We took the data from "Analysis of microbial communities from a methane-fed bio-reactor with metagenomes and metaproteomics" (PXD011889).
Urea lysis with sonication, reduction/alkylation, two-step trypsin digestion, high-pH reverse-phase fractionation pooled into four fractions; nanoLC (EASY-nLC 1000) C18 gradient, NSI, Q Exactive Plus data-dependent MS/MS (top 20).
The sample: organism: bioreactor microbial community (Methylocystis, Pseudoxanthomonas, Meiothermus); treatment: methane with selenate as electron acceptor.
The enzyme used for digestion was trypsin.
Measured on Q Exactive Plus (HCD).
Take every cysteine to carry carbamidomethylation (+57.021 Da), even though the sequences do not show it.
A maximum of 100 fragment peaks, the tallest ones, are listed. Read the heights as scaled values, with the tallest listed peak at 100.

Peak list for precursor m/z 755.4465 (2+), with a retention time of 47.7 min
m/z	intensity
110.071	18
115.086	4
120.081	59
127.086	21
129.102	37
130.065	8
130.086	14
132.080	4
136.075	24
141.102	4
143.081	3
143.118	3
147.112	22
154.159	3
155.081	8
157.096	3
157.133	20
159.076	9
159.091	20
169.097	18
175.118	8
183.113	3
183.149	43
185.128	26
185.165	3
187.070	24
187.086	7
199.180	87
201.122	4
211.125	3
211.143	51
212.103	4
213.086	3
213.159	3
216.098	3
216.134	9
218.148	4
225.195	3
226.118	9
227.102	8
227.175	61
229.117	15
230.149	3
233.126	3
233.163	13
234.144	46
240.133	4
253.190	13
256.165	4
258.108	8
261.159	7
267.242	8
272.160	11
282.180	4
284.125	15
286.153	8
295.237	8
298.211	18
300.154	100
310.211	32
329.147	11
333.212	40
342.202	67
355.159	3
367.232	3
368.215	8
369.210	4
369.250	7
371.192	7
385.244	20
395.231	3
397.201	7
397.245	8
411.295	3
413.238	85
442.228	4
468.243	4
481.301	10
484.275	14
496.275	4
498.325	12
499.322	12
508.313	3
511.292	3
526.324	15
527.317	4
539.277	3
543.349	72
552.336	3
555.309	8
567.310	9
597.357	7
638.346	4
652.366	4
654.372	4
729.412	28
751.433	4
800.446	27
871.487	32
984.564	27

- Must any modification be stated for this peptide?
  Modifications to report: none.

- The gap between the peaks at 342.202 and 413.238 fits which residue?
  That is a gap of 71.036, so it matches alanine (A) (residue mass 71.037).

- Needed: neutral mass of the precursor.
  Using (m/z − 1.00728) × 2, the mass is 1508.878 Da.

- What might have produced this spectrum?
  LLDALLAAGEPIVSK - 99%

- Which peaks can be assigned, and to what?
  y1 147.112, y2 234.144, y3 333.212, y5 543.349, y7 729.412, y8 800.446, y9 871.487, y10 984.564, b2 227.175, b3 342.202, b4 413.238, b5 526.324, y1-H2O 129.102, y1-NH3 130.086, y2-H2O 216.134, y10-NH3^2 484.275, b4-H2O 395.231, b5-H2O 508.313, a2 199.180, a4 385.244, a5 498.325, int(AA-CO) 115.086, int(AA) 143.081, int(AL-CO) 157.133, int(DA-CO) 159.076, int(PI-CO) 183.149, int(AL) 185.128, int(IV-CO) 185.165, int(DA) 187.070, int(LD-CO) 201.122, int(PI) 211.143, int(IV) 213.159, int(EP) 227.102, int(LD) 229.117, int(LAA) 256.165, int(AGE) 258.108, int(GEP) 284.125, int(ALL) 298.211, int(LDA) 300.154, int(PIV) 310.211, int(AAGE) 329.147, int(AGEP) 355.159, int(ALLA) 369.250, int(PIVS) 397.245

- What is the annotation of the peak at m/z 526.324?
  m/z 526.324 is b5: the first 5 residues (LLDAL), charge 1+.

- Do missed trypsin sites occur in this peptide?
  It has none.

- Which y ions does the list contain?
  y1, y2, y3, y5, y7, y8, y9 and y10.

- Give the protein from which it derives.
  (2Fe-2S) ferredoxin (LMG27198_30760, A0A9W6GWE4, Methylocystis echinoides), residues 21 to 35.